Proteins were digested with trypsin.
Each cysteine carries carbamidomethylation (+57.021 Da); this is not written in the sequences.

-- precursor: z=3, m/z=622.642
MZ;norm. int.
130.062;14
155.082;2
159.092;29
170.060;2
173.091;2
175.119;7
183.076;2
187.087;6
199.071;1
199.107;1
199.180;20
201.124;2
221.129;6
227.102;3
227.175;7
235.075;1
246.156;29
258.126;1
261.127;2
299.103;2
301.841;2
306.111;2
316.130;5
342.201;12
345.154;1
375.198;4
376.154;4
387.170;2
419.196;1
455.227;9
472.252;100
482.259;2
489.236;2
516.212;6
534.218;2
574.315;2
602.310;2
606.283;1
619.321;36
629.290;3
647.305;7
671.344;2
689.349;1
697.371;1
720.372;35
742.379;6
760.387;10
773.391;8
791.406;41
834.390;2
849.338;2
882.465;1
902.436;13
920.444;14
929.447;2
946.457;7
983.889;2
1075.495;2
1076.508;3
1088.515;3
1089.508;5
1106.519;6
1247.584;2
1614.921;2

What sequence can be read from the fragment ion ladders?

With m/z 622.642 and charge 3+, the precursor has a neutral mass of 1864.904 Da.

y series, C-terminal residue first, counted from water plus a proton (19.018):
y1 175.119: +156.101 = R
y2 246.156: +71.037 = A
y3 375.198: +129.042 = E
y4 472.252: +97.054 = P
y5 619.321: +147.069 = F
y6 720.372: +101.051 = T
y7 791.406: +71.034 = A
y8 920.444: +129.038 = E
y9 1106.519: +186.075 = W
Going from the last y ion to the whole peptide (MH+): 759.39 = residues left unassigned

Take a proton (1.007) as the start and read the b series from the N-terminus:
b2 227.175: +226.168 = perhaps L/I + L/I
b3 342.201: +115.026 = D
b 689.349: +347.148 = residues left unassigned
b 760.387: +71.038 = A
b 946.457: +186.070 = W
b 1075.495: +129.038 = E
b 1247.584: +172.089 = a gap consistent with A + T

Partial sequence: [gap 226.168]D[gap 347.148]AWEATFPEAR.

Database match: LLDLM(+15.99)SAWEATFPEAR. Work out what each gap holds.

226.168 Da is LL, whose residues add up to 226.168.
347.148 Da is LM(+15.99)S, whose residues add up to 347.151.
The whole peptide comes to 1864.903 Da, against 1864.904 measured.

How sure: 0.99
Explained peaks: 155.082 internal-AT-H2O, 159.092 W immonium, 173.091 internal-AT, 175.119 y_1+, 199.107 internal-PE-CO, 199.180 a_2+, 227.102 internal-PE, 227.175 b_2+, 235.075 internal-M(+15.99)S, 246.156 y_2+, 261.127 internal-LM(+15.99), 306.111 internal-M(+15.99)SA, 316.130 internal-WE, 342.201 b_3+, 345.154 internal-SAW, 375.198 y_3+, 376.154 internal-DLM(+15.99), 419.196 internal-LM(+15.99)SA, 455.227 y_4-NH3+, 472.252 y_4+, 489.236 internal-LDLM(+15.99), 619.321 y_5+, 671.344 b_6-H2O+, 689.349 b_6+, 720.372 y_6+, 742.379 b_7-H2O+, 760.387 b_7+, 773.391 y_7-H2O+, 791.406 y_7+, 882.465 b_8-CH4SO+, 902.436 y_8-H2O+, 920.444 y_8+, 946.457 b_8+, 1075.495 b_9+, 1076.508 b_9+ M+1, 1088.515 y_9-H2O+, 1089.508 y_9-NH3+, 1106.519 y_9+, 1247.584 b_11+